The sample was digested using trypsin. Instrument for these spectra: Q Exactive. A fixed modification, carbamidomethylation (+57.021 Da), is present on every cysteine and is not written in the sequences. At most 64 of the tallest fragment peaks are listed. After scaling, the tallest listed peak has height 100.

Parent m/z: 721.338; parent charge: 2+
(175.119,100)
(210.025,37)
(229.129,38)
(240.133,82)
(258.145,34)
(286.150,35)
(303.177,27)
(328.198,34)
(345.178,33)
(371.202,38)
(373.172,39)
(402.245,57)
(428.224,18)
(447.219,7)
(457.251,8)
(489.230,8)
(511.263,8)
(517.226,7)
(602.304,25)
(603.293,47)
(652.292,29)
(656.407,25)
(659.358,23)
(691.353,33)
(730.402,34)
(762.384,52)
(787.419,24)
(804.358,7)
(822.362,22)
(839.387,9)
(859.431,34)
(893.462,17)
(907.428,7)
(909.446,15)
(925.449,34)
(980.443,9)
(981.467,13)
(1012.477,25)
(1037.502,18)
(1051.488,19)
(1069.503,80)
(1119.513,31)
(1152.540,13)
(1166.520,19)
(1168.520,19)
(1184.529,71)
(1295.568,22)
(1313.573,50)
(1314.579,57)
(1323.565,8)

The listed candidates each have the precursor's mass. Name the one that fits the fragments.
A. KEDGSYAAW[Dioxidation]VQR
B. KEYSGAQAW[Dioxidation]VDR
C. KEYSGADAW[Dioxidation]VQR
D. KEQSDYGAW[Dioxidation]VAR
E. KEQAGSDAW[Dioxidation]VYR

Final answer: A, KEDGSYAAW[Dioxidation]VQR. Matches among the b and y ions: 14 for A, 5 for B, 8 for C, 5 for D and 4 for E.

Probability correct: 0.90
Fragment annotation:
y1: 175.119
b2-H2O: 240.133
b2: 258.145
y2-NH3: 286.150
y2: 303.177
a3: 345.178
b3: 373.172
y3: 402.245
a5: 489.230
b5: 517.226
y4-H2O: 602.304
y4-NH3: 603.293
y5: 691.353
y6: 762.384
b8-H2O: 804.358
b8: 822.362
y7: 925.449
y8: 1012.477
y9-H2O: 1051.488
y9: 1069.503
y10-H2O: 1166.520
y10: 1184.529
y11-H2O: 1295.568
y11: 1313.573
y11 M+1: 1314.579